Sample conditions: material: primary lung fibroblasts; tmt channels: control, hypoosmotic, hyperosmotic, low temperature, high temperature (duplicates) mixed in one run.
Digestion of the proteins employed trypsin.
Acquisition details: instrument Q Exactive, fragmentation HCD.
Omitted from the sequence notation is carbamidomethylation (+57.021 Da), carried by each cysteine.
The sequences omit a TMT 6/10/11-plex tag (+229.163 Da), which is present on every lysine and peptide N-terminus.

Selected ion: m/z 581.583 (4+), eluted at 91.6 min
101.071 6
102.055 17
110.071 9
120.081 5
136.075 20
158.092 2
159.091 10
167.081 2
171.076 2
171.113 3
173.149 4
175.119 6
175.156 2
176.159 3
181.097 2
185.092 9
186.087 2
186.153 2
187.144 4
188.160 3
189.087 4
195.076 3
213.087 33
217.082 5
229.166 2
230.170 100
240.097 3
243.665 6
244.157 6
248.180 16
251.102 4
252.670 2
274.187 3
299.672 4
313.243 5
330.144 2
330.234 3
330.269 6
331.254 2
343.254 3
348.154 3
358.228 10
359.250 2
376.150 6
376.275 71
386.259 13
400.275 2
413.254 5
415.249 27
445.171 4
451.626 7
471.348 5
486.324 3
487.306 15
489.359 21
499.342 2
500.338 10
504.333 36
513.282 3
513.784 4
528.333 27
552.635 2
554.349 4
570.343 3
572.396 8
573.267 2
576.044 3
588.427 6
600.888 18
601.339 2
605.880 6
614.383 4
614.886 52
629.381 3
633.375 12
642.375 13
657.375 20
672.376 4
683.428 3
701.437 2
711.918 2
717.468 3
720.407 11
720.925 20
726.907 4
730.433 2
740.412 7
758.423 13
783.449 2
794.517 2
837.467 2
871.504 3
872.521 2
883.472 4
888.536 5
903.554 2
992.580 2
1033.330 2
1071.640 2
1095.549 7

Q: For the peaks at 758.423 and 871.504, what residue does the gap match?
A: It works out to 113.081, which fits leucine or isoleucine (L/I) (residue mass 113.084).

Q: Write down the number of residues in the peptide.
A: It has 14 residues.

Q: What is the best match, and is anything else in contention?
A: QGLETLKPDYSEQK
Conf.: confident, 99%
Alternatives: none

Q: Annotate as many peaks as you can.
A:
- 376.275: y1
- 504.333: y2
- 252.670: y2^2+
- 633.375: y3
- 720.407: y4
- 883.472: y5
- 1095.549: y7
- 726.907: y8^2+
- 783.449: y9^2+
- 358.228: b1
- 415.249: b2
- 528.333: b3
- 657.375: b4
- 758.423: b5
- 871.504: b6
- 614.886: b7^2+
- 720.925: b9^2+
- 359.250: y1-NH3
- 486.324: y2-H2O
- 487.306: y2-NH3
- 244.157: y2-NH3^2+
- 740.412: b5-H2O
- 605.880: b7-H2O^2+
- 711.918: b9-H2O^2+
- 837.467: b11-NH3^2+
- 330.234: a1
- 500.338: a3
- 629.381: a4
- 730.433: a5
- 171.113: internal GL
- 185.092: internal PD-CO
- 189.087: internal SE-CO
- 213.087: internal PD
- 217.082: internal SE
- 251.102: internal YS
- 376.150: internal PDY
- 471.348: internal LK
- 570.343: internal KPD
- 572.396: internal TLK
- 683.428: internal LKPD
- 701.437: internal ETLK
- 101.071: imm. Q
- 102.055: imm. E
- 136.075: imm. Y
- 230.170: whole tag